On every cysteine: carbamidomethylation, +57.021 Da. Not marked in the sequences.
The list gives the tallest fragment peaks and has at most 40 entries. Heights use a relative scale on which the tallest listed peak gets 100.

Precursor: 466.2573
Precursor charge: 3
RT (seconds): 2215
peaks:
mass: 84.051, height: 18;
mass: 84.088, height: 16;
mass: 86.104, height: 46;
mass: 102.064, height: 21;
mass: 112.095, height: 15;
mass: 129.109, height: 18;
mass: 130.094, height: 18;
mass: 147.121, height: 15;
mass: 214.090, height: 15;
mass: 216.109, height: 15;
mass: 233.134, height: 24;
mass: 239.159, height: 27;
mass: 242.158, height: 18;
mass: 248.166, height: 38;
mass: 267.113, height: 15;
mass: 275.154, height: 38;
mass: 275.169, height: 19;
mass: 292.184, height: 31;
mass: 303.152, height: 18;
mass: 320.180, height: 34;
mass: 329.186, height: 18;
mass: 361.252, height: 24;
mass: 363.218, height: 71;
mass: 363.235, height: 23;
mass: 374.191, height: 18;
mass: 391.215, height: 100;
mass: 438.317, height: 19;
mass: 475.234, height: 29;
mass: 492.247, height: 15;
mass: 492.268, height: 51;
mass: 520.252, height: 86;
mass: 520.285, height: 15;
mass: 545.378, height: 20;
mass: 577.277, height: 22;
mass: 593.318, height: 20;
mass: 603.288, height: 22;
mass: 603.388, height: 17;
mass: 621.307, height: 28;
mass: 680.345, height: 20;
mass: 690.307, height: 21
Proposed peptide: RYAETSSGALLTK [90%]
Modified residues: none | Elemental formula: C60H101N17O21 | Precursor error: +10.2 ppm | Protein: Na(+)/H(+) antiporter NhaA (nhaA, A0A7G1HLE0) | Location: 275-287 | Organism: Helicobacter pylori | Precursor neutral mass: 1395.750 Da | Order taken from the database: R1-A3, S6-K13
Ion assignments: 391.215 -> b3 +RYA | 520.252 -> b4 +E | 621.307 -> b5 +T | 603.288 -> b5-H2O | 690.307 -> b6-H2O | 363.218 -> a3

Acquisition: Sample conditions: organism: Helicobacter pylori. Enzymatic digestion was performed using trypsin.